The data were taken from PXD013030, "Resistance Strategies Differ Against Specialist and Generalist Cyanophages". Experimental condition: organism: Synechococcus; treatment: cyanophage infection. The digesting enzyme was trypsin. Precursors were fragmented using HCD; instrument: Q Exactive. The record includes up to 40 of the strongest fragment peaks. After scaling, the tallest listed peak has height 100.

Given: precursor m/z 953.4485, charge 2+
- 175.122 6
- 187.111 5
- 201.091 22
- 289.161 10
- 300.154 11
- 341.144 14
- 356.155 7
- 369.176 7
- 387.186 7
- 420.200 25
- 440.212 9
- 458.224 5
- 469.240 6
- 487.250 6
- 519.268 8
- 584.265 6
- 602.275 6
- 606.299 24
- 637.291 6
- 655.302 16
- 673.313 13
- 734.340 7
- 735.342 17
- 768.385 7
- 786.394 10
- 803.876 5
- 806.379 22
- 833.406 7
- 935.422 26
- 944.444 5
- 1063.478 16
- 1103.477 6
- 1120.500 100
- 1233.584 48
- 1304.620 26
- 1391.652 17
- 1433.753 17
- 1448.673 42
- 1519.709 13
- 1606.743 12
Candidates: {"AEVSAGSALGQEAESVMNR": 0.99}
Modifications: none
Elemental formula: C76H128N24O31S
Theoretical neutral mass: 1904.8898 Da
Cleavages seen: 15 of 18
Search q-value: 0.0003
Measured neutral mass: 1904.882 Da
Order not fixed by the main ion series: A1-V3, N18-R19
Marked peaks: y2 289.161, y3 420.200, y4 519.268, y5 606.299, y6 735.342, y7 806.379, y8 935.422, y9 1063.478, y10 1120.500, y11 1233.584, y12 1304.620, y13 1391.652, y14 1448.673, y15 1519.709, y16 1606.743, y16++ 803.876, b3 300.154, b4 387.186, b5 458.224, b7 602.275, b8 673.313, b9 786.394, y10-NH3 1103.477, b4-H2O 369.176, b5-H2O 440.212, b7-H2O 584.265, b8-H2O 655.302, b9-H2O 768.385, p-H2O++ 944.444